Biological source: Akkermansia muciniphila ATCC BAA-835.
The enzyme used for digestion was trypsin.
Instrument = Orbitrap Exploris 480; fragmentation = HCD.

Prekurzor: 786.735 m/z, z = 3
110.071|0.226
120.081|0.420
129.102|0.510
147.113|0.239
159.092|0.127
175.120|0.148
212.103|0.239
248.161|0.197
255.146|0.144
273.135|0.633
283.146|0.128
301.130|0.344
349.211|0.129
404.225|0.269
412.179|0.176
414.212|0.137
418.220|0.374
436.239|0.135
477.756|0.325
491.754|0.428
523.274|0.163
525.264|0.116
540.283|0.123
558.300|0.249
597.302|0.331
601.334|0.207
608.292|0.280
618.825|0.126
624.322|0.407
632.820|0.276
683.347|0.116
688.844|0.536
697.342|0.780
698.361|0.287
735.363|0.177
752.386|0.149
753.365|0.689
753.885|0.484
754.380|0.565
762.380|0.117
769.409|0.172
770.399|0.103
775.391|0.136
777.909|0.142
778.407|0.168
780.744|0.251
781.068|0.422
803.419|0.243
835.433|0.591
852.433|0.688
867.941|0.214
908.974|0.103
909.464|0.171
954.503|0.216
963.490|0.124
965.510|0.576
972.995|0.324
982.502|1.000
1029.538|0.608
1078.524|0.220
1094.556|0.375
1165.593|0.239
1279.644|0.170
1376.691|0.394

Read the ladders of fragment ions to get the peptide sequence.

The neutral mass calculated from the precursor m/z 786.735 and charge 3+ is 2357.183 Da.

y series, C-terminal end first, starting from the mass of water plus a proton (19.018):
y1 147.113: +128.095 = K
y2 248.161: +101.048 = T
y3 349.211: +101.050 = T
y4 436.239: +87.028 = S
y5 523.274: +87.035 = S
y6 624.322: +101.048 = T
y7 753.365: +129.043 = E
y8 852.433: +99.068 = V
y9 965.510: +113.077 = L/I
y10 1094.556: +129.046 = E
y11 1165.593: +71.037 = A
y12 1279.644: +114.051 = N
y13 1376.691: +97.047 = P
Spacing between the final y ion and MH+: 981.50 = a stretch of undetermined residues

b ladder as read from the N-terminus, with a proton (1.007) as the base:
b2 301.130: +300.123 = a gap, perhaps H + Y, or N + W
b3 414.212: +113.082 = L/I
b(n) 835.433: +421.221 = a stretch of undetermined residues
b(n) 982.502: +147.069 = F

Partial sequence: <gap 300.123>L<gap 421.221>FPNAELVETSSTTK. Leu and Ile weigh the same, so both are written L.

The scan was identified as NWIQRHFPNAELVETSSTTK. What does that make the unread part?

NW weighs 300.122, for the gap of 300.123.
QRH weighs 421.219, for the gap of 421.221.
Total: 2357.176 Da calculated, 2357.183 Da from the precursor.

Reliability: 0.99
Peak identities:
110.071: H immonium
120.081: F immonium
129.102: y1-H2O+
147.113: y1+
159.092: W immonium
212.103: int PN
248.161: y2+
273.135: a2+
301.130: b2+
349.211: y3+
414.212: b3+
418.220: b6++
436.239: y4+
491.754: b7++
523.274: y5+
525.264: int PNAEL
540.283: b8++
597.302: b9++
624.322: y6+
632.820: b10++
688.844: y13++
697.342: b11++
735.363: y7-H2O+
753.365: y7+
753.885: b12++
762.380: y14++
781.068: prec-NH3+++
803.419: b13++
835.433: b6+
852.433: y8+
867.941: b14++
908.974: y16++
909.464: b15-H2O++
954.503: a7+
965.510: y9+
972.995: y17++
982.502: b7+
1029.538: y18++
1094.556: y10+
1165.593: y11+
1279.644: y12+
1376.691: y13+